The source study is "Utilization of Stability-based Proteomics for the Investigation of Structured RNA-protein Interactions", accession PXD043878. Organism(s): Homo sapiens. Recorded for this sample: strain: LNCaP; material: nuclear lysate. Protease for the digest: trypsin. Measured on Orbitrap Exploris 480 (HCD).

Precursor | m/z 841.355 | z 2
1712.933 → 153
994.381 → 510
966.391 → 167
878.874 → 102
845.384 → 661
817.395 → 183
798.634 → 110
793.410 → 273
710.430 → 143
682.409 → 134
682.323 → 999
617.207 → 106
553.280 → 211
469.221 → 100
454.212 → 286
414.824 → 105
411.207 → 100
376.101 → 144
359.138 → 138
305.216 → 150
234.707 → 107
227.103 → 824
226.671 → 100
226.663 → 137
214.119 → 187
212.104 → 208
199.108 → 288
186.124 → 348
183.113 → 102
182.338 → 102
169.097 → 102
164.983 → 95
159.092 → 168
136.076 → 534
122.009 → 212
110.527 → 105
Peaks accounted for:
b1 +[TMTpro]-C[Methylthio] 454.212
b2 +V 553.280
b3 +E 682.323
b4 +Y 845.384
b5 +C[Methylthio] 994.381
a4 817.395
a5 966.391
internal-C[Methylthio]PE 376.101
Y immonium 136.076
intact tag 305.216
Leading candidate: [TMTpro]-C[Methylthio]VEYC[Methylthio]PEVNVM
Assignment confidence: very high, 99%
Chemical formula: C64[13C]7H113N13[15N]2O21S5 | Monoisotopic mass: 1680.7015 Da | Matched intensity: 46% | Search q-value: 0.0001 | Source protein: Mitotic checkpoint protein BUB3 (BUB3, O43684) | Position in protein: 101-111 | Taxon: Homo sapiens | Precursor neutral mass: 1680.695 Da | Cleavage: one end was not made by the enzyme